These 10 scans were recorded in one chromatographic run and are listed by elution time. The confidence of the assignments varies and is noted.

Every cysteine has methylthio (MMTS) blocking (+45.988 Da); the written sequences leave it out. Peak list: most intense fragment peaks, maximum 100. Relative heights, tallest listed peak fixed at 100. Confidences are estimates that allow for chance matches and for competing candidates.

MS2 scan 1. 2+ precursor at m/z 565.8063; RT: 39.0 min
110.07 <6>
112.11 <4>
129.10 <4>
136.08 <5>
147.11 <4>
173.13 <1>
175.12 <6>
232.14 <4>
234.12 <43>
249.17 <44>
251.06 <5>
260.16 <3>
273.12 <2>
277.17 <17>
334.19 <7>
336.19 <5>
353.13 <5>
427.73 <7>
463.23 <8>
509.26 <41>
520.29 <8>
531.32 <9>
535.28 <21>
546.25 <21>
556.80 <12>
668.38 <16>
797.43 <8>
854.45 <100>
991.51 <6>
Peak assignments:
| m/z | ion |
|---|---|
| 175.12 | y1 +R |
| 232.14 | y2 +G |
| 531.32 | y5 +SVI |
| 668.38 | y6 +H |
| 797.43 | y7 +E |
| 854.45 | y8 +G |
| 427.73 | y8++ |
| 991.51 | y9 +H |
| 277.17 | b2 +[+26.0157]-IH |
| 334.19 | b3 +G |
| 463.23 | b4 +E |
| 249.17 | a2 |
| 556.80 | parent-H2O++ |
| 110.07 | immonium H |
Putative peptide: [+26.0157]-IHGEHSVIGR
Assignment confidence: 85%

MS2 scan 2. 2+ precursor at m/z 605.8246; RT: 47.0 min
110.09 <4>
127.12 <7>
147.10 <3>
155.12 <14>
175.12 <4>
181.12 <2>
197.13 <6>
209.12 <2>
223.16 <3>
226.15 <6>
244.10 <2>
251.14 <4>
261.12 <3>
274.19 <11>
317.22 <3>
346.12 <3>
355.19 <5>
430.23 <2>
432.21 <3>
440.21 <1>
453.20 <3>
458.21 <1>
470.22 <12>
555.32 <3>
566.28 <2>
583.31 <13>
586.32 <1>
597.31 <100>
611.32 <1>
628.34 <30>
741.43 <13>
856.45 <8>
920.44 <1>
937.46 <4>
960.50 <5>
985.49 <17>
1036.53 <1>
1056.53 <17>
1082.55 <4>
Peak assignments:
| m/z | ion |
|---|---|
| 175.12 | y1 +R |
| 274.19 | y2 +V |
| 628.34 | y5 +PQE |
| 741.43 | y6 +I |
| 856.45 | y7 +D |
| 985.49 | y8 +E |
| 1056.53 | y9 +A |
| 155.12 | b1 +[+26.0157]-K |
| 470.22 | b4 +AED |
| 583.31 | b5 +I |
| 937.46 | b8 +PQE |
| 1036.53 | b9 +V |
| 611.32 | y5-NH3 |
| 453.20 | b4-NH3 |
| 566.28 | b5-NH3 |
| 920.44 | b8-NH3 |
| 127.12 | a1 |
| 555.32 | a5 |
| 597.31 | parent-NH3++ |
Putative peptide: [+26.0157]-KAEDIPQEVR
Assignment confidence: 90%

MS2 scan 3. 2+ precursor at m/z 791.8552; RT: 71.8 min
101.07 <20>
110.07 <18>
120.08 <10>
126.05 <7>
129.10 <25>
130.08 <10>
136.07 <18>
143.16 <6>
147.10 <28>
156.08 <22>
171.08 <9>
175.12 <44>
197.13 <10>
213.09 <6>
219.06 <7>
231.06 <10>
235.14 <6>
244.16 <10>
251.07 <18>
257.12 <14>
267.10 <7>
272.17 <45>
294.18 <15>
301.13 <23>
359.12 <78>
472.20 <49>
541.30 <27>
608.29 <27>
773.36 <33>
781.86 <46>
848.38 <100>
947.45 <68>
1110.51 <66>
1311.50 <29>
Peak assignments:
| m/z | ion |
|---|---|
| 175.12 | y1 +R |
| 947.45 | y9 |
| 1110.51 | y10 +Y |
| 231.06 | b2 +DD |
| 359.12 | b3 +Q |
| 472.20 | b4 +L |
| 848.38 | b8 |
| 773.36 | b7-H2O |
| 101.07 | immonium Q |
| 110.07 | immonium H |
| 136.07 | immonium Y |
Putative peptide: DDQLYVGGHGMAYR as its M+1 isotope
Assignment confidence: 80%

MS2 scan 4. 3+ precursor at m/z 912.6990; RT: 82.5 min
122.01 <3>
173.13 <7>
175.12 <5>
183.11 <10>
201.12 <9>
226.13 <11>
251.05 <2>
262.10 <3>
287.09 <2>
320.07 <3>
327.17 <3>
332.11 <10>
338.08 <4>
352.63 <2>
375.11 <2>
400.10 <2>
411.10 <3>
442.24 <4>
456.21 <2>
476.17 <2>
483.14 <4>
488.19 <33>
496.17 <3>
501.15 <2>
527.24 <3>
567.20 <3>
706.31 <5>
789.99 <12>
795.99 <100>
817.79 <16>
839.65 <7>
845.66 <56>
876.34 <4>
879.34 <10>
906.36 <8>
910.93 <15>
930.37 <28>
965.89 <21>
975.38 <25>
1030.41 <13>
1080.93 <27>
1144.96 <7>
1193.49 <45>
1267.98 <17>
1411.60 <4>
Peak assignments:
| m/z | ion |
|---|---|
| 175.12 | y1 +R |
| 496.17 | y4 +GCD |
| 567.20 | y5 +A |
| 352.63 | y6++ +H |
| 975.38 | y9 +PSS |
| 488.19 | y9++ |
| 817.79 | y16++ |
| 930.37 | y18++ +PK |
| 965.89 | y19++ +A |
| 1030.41 | y20++ +E |
| 1080.93 | y21++ +T |
| 1144.96 | y22++ +Q |
| 1193.49 | y23++ +P |
| 795.99 | y23+++ |
| 1267.98 | y24++ +C |
| 845.66 | y24+++ |
| 879.34 | y25+++ +T |
| 201.12 | b2 +VT |
| 183.11 | b2-H2O |
| 332.11 | b3-H2O |
| 173.13 | a2 |
| 906.36 | parent-H2O+++ |
| 251.05 | internal TC |
| 327.17 | internal PQT |
| 375.11 | internal CPQ |
| 456.21 | internal PQTE |
| 476.17 | internal TCPQ |
| 527.24 | internal PQTEA |
Putative peptide: VTCPQTEAPKPSGGPCDPSSHAGCDR as its M+1 isotope
Assignment confidence: 99%

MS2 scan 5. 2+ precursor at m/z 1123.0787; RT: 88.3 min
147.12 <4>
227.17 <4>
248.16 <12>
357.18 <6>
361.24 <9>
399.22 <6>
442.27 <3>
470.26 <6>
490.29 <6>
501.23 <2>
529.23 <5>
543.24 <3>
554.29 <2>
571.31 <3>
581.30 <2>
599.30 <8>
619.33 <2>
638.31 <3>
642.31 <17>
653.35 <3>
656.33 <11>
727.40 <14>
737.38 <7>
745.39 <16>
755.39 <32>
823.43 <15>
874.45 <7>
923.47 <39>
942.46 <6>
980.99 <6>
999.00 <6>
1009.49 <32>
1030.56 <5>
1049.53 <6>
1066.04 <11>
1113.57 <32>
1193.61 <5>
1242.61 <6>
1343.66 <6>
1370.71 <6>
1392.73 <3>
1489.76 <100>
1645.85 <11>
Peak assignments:
| m/z | ion |
|---|---|
| 248.16 | y2 +TK |
| 361.24 | y3 +L |
| 490.29 | y4 +E |
| 619.33 | y5 +E |
| 874.45 | y8 +PSA |
| 1030.56 | y9 +R |
| 1193.61 | y10 +Y |
| 1489.76 | y13 +PAQ |
| 745.39 | y13++ |
| 1645.85 | y15 +GV |
| 823.43 | y15++ |
| 980.99 | y18++ +DAE |
| 1009.49 | y19++ +G |
| 1066.04 | y20++ +L |
| 227.17 | b2 +LL |
| 399.22 | b4 +GD |
| 470.26 | b5 +A |
| 599.30 | b6 +E |
| 656.33 | b7 +G |
| 755.39 | b8 +V |
| 1370.71 | b13 |
| 942.46 | b18++ |
| 999.00 | b19++ +L |
| 1049.53 | b20++ +T |
| 581.30 | b6-H2O |
| 638.31 | b7-H2O |
| 737.38 | b8-H2O |
| 442.27 | a5 |
| 571.31 | a6 |
| 727.40 | a8 |
| 1113.57 | parent-H2O++ |
| 357.18 | internal LGDA |
Putative peptide: LLGDAEGVPAQYRPSAEELTK as its M+1 isotope
Assignment confidence: 99%

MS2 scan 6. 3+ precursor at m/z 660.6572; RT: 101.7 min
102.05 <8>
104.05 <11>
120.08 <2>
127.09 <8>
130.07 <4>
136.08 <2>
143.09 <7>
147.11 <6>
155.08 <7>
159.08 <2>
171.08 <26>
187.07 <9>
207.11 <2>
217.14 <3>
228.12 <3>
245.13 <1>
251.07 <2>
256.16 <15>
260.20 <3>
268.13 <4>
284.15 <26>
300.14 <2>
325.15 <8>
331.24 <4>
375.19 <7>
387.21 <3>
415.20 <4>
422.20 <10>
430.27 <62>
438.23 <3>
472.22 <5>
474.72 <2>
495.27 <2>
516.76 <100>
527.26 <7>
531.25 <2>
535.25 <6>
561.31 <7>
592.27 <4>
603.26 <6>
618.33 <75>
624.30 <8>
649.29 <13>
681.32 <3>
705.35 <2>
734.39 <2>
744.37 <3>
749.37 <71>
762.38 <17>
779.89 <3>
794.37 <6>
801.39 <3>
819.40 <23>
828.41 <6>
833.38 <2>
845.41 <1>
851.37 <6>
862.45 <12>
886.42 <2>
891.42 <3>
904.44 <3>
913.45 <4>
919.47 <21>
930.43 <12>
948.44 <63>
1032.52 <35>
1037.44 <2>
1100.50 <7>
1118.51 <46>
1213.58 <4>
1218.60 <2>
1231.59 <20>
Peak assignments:
| m/z | ion |
|---|---|
| 147.11 | y1 +K |
| 260.20 | y2 +L |
| 430.27 | y4 +P[+15.9949]G |
| 561.31 | y5 +M |
| 618.33 | y6 +G |
| 749.37 | y7 +M |
| 375.19 | y7++ |
| 862.45 | y8 +L |
| 919.47 | y9 +G |
| 1032.52 | y10 +P[+15.9949] |
| 516.76 | y10++ |
| 1218.60 | y12 +GE |
| 828.41 | y17++ |
| 913.45 | y19++ +P[+15.9949]G |
| 155.08 | b2 +GP |
| 268.13 | b3 +P[+15.9949] |
| 325.15 | b4 +G |
| 422.20 | b5 +P |
| 535.25 | b6 +P[+15.9949] |
| 592.27 | b7 +G |
| 649.29 | b8 +G |
| 762.38 | b9 +L |
| 819.40 | b10 +G |
| 948.44 | b11 +E |
| 1118.51 | b13 +P[+15.9949]G |
| 1231.59 | b14 +L |
| 904.44 | y19-H2O++ |
| 744.37 | b9-H2O |
| 801.39 | b10-H2O |
| 930.43 | b11-H2O |
| 1100.50 | b13-H2O |
| 1213.58 | b14-H2O |
| 127.09 | a2 |
| 171.08 | internal P[+15.9949]G |
| 187.07 | internal GE |
| 217.14 | internal LM-CO |
| 245.13 | internal LM |
| 415.20 | internal P[+15.9949]GLM |
| 472.22 | internal P[+15.9949]GLMG |
| 603.26 | internal P[+15.9949]GLMGM |
| 102.05 | immonium E |
| 104.05 | immonium M |
Putative peptide: GPP[+15.9949]GPP[+15.9949]GGLGEP[+15.9949]GLMGMP[+15.9949]GLK
Assignment confidence: 70%

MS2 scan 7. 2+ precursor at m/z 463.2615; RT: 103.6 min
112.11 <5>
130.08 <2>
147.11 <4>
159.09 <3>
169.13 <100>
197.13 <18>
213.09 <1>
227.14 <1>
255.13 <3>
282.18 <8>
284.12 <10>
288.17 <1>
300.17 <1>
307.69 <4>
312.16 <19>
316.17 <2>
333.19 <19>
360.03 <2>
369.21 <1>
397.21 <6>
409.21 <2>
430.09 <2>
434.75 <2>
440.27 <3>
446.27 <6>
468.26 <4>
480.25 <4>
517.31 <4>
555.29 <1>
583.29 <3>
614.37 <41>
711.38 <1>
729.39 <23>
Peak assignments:
| m/z | ion |
|---|---|
| 147.11 | y1 +K |
| 333.19 | y2 +W |
| 446.27 | y3 +L |
| 517.31 | y4 +A |
| 614.37 | y5 +P |
| 307.69 | y5++ |
| 729.39 | y6 +D |
| 197.13 | b2 +[+26.0157]-GL |
| 312.16 | b3 +D |
| 409.21 | b4 +P |
| 480.25 | b5 +A |
| 130.08 | y1-NH3 |
| 316.17 | y2-NH3 |
| 711.38 | y6-H2O |
| 169.13 | a2 |
| 213.09 | internal DP |
| 282.18 | internal PAL |
| 284.12 | internal DPA |
| 300.17 | internal LW |
| 397.21 | internal LDPA |
| 468.26 | internal PALW |
| 159.09 | immonium W |
Putative peptide: [+26.0157]-GLDPALWK
Assignment confidence: 85%

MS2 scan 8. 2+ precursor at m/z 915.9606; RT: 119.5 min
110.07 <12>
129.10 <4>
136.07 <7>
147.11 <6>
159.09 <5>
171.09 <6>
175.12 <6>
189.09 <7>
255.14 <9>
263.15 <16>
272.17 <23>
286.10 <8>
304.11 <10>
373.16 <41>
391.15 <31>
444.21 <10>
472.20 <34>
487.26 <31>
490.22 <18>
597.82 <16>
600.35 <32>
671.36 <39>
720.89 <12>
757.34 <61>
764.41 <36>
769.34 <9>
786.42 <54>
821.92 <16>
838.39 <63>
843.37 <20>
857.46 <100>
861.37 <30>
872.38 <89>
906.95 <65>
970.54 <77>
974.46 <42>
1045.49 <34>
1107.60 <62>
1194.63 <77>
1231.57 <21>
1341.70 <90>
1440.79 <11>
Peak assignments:
| m/z | ion |
|---|---|
| 175.12 | y1 +R |
| 272.17 | y2 +P |
| 487.26 | y4 +NT |
| 600.35 | y5 +I |
| 786.42 | y6 +W |
| 857.46 | y7 +A |
| 970.54 | y8 +L |
| 1107.60 | y9 +H |
| 1194.63 | y10 +S |
| 597.82 | y10++ |
| 1341.70 | y11 +F |
| 671.36 | y11++ |
| 720.89 | y12++ +V |
| 764.41 | y13++ +S |
| 821.92 | y14++ +D |
| 189.09 | b2 +ST |
| 304.11 | b3 +D |
| 391.15 | b4 +S |
| 490.22 | b5 +V |
| 861.37 | b8 +FSH |
| 974.46 | b9 +L |
| 1045.49 | b10 +A |
| 1231.57 | b11 +W |
| 255.14 | y2-NH3 |
| 286.10 | b3-H2O |
| 472.20 | b5-H2O |
| 843.37 | b8-H2O |
| 906.95 | parent-H2O++ |
| 110.07 | immonium H |
| 159.09 | immonium W |
Putative peptide: STDSVFSHLAWINTPR
Assignment confidence: 99%

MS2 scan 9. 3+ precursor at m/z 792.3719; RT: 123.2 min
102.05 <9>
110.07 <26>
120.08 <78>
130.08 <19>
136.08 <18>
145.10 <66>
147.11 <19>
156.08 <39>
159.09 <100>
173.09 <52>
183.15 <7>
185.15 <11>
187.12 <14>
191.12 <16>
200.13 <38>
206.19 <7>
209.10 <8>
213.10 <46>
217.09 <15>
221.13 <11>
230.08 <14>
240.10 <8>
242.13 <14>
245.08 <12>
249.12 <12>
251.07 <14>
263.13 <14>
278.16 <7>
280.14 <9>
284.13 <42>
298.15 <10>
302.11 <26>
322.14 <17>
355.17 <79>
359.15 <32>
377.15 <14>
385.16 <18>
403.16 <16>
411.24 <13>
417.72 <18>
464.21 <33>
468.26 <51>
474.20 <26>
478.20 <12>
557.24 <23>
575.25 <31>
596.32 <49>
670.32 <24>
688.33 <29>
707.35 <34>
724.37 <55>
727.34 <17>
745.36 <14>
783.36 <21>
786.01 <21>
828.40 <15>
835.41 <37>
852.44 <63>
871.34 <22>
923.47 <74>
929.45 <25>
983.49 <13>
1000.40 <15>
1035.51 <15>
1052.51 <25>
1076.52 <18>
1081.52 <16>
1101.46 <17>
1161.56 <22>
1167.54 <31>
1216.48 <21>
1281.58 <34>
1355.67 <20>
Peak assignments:
| m/z | ion |
|---|---|
| 213.10 | y2 +HG |
| 284.13 | y3 +A |
| 355.17 | y4 +A |
| 468.26 | y5 +L |
| 596.32 | y6 +Q |
| 724.37 | y7 +Q |
| 852.44 | y8 +Q |
| 923.47 | y9 +A |
| 1052.51 | y10 +E |
| 1167.54 | y11 +D |
| 1281.58 | y12 +N |
| 173.09 | b2 +TA |
| 474.20 | b4 +WD |
| 575.25 | b5 +T |
| 688.33 | b6 +L |
| 707.35 | y7-NH3 |
| 835.41 | y8-NH3 |
| 557.24 | b5-H2O |
| 670.32 | b6-H2O |
| 727.34 | b7-H2O |
| 828.40 | b8-H2O |
| 929.45 | b9-H2O |
| 1076.52 | b10-H2O |
| 145.10 | a2 |
| 209.10 | internal AH |
| 230.08 | internal ND |
| 245.08 | internal DE |
| 280.14 | internal AAH |
| 302.11 | internal WD |
| 377.15 | internal FND |
| 403.16 | internal WDT |
| 110.07 | immonium H |
| 120.08 | immonium F |
| 159.09 | immonium W |
Putative peptide: TAWDTLGTTFNDEAQQQLAAHG
Assignment confidence: 99%

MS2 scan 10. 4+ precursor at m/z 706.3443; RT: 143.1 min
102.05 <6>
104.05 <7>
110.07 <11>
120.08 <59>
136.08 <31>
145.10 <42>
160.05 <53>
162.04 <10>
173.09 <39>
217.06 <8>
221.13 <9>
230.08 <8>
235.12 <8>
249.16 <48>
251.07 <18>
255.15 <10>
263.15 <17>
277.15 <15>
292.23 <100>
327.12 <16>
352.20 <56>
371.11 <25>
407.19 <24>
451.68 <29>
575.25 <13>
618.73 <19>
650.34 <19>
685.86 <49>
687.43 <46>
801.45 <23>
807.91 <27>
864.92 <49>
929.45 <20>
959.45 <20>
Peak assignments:
| m/z | ion |
|---|---|
| 255.15 | y2 +HV |
| 352.20 | y3 +P |
| 801.45 | y8 |
| 650.34 | y12++ |
| 685.86 | y13++ +A |
| 807.91 | y15++ +DE |
| 864.92 | y16++ +N |
| 173.09 | b2 +TA |
| 575.25 | b5 +WDT |
| 929.45 | b9-H2O |
| 145.10 | a2 |
| 230.08 | internal ND |
| 235.12 | internal PH |
| 102.05 | immonium E |
| 110.07 | immonium H |
| 120.08 | immonium F |
Putative peptide: TAWDTLGTTFNDEAQ[+0.9840]QQLAAHGLPHV
Assignment confidence: 30%
Other possibilities: TAWDTLGTTFNDEAQQ[+0.9840]QLAAHGLPHV, 25%; TAWDTLGTTFNDEAQQQ[+0.9840]LAAHGLPHV, 25%
The site of the modification is ambiguous.

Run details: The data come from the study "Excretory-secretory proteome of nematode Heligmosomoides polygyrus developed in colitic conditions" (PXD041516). Species sampled: Heligmosomoides polygyrus bakeri. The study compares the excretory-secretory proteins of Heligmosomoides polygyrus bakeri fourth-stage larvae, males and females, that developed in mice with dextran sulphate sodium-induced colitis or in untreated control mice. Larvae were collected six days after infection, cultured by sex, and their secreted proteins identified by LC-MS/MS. L4 larvae collected 6 days post infection, cultured in vitro by sex; excretory-secretory proteins trypsin digested; LC-MS/MS on LTQ Orbitrap Elite (HCD); Mascot search against NCBInr Nematoda. Recorded for this sample: material: excretory-secretory products; time: L4 stage (6 days post infection). The sample was digested using trypsin. Note that the instrument was LTQ Orbitrap Elite.